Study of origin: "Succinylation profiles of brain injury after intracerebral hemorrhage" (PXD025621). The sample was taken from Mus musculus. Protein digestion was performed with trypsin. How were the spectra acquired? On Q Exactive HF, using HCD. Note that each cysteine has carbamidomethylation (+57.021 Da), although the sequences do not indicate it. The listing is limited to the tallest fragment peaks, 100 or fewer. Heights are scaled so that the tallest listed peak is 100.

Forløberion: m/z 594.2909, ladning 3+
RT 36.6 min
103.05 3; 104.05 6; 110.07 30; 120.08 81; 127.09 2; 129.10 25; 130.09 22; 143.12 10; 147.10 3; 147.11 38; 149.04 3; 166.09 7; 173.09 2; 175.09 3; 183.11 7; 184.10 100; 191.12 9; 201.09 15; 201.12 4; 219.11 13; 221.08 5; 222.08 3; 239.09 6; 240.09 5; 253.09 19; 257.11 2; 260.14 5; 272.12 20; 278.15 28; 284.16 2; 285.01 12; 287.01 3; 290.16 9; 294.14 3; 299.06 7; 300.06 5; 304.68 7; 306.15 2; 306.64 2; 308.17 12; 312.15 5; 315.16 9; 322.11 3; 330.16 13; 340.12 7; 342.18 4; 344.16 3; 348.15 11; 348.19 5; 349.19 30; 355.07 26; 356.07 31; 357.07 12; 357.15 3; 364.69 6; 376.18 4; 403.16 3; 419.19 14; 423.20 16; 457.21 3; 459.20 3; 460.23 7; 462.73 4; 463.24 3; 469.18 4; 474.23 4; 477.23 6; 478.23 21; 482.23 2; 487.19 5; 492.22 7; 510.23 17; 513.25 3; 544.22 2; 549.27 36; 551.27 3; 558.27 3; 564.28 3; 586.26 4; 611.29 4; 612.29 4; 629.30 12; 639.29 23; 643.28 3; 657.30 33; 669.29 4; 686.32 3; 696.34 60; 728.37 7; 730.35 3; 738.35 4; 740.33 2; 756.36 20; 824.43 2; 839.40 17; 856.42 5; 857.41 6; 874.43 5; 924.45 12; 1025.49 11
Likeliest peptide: GIHDSFVTK[Succinyl]FAEAMK
Estimated confidence: 99%
Mods: succinylation on K9
Molecular formula: C80H121N19O25S
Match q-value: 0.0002
Protein: Succinate-semialdehyde dehydrogenase, mitochondrial (Aldh5a1, Q8BWF0)
Location: 339-353
Protein's organism: Mus musculus
Measured neutral mass: 1779.851 Da
Ions assigned: 104.05 imm M | 110.07 imm H | 120.08 imm F | 129.10 y1-H2O | 130.09 y1-NH3 | 143.12 a2 | 147.11 y1 | 173.09 internal AE-CO | 183.11 internal VT-H2O | 191.12 internal FA-CO | 201.09 internal AE | 201.12 internal VT | 219.11 internal FA | 253.09 internal HD | 260.14 y2-H2O | 272.12 internal AEA | 278.15 y2 | 290.16 b3-H2O | 308.17 b3 | 312.15 internal TK[Succinyl]-H2O | 322.11 internal HDS-H2O | 330.16 internal TK[Succinyl] | 340.12 internal HDS | 348.19 internal FVT | 349.19 y3 | 376.18 internal K[Succinyl]F | 403.16 internal AEAM | 419.19 internal FAEA | 423.20 b4 | 460.23 y4-H2O | 462.73 y7++ | 477.23 internal TK[Succinyl]F | 478.23 y4 | 482.23 a5 | 487.19 internal HDSF | 492.22 b5-H2O | 510.23 b5 | 513.25 y8++ | 549.27 y5 | 629.30 a6 | 639.29 b6-H2O | 657.30 b6 | 696.34 y6 | 728.37 a7 | 738.35 b7-H2O | 756.36 b7 | 839.40 b8-H2O | 857.41 b8 | 924.45 y7 | 1025.49 y8